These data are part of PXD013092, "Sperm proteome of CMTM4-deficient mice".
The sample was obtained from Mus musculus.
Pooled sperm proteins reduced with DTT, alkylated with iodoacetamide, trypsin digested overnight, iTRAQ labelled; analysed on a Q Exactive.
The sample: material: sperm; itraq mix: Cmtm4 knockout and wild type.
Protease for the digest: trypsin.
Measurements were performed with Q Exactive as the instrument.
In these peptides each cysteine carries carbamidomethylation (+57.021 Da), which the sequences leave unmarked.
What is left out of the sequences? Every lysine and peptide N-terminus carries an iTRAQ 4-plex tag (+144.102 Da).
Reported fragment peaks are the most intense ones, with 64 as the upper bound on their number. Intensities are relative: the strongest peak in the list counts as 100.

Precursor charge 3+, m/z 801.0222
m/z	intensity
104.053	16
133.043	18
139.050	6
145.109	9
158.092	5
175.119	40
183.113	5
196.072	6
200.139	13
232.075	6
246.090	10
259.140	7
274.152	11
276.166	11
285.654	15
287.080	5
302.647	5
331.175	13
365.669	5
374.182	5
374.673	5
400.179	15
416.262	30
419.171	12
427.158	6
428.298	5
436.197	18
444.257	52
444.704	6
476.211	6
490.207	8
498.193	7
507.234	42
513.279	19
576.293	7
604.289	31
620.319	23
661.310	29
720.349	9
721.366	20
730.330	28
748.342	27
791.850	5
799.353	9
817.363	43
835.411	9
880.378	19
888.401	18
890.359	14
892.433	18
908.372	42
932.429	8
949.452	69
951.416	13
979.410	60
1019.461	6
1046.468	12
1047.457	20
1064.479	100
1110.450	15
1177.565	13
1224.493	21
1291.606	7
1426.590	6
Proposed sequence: EGICGSCAMNIN[Deamidated]GGNTLACTR, probability 0.99
Modified residues: deamidation on N12; Molecular formula: C90[13C]3H157N30[15N]O35S4; Theoretical neutral mass: 2400.0412 Da; Matched intensity: 81%; Cleavages seen: 20 of 20; Source protein: Succinate dehydrogenase [ubiquinone] iron-sulfur subunit, mitochondrial (Sdhb, Q9CQA3); Protein positions: 97-117; Organism: Mus musculus; Observed mass: 2400.045 Da; Stretches of unproven order: none
Fragment ions: 104.05 (imm M), 133.04 (imm C(cam)), 145.11 (tag ion), 158.09 (y1-NH3), 175.12 (y1), 232.08 (int CA), 246.09 (int MN), 259.14 (y2-NH3), 274.15 (b1), 276.17 (y2), 331.18 (b2), 416.26 (a3), 419.17 (y3-NH3), 436.20 (y3), 444.26 (b3), 490.21 (y4-NH3), 507.23 (y4), 576.29 (a4), 604.29 (b4), 620.32 (y5), 661.31 (b5), 720.35 (a6), 721.37 (y6), 730.33 (b6-H2O), 748.34 (b6), 835.41 (y7), 880.38 (a7), 890.36 (b7-H2O), 892.43 (y8), 908.37 (b7), 932.43 (y9-NH3), 949.45 (y9), 951.42 (a8), 979.41 (b8), 1046.47 (y10-H2O), 1047.46 (y10-NH3), 1064.48 (y10), 1110.45 (b9), 1177.57 (y11), 1224.49 (b10), 1291.61 (y12)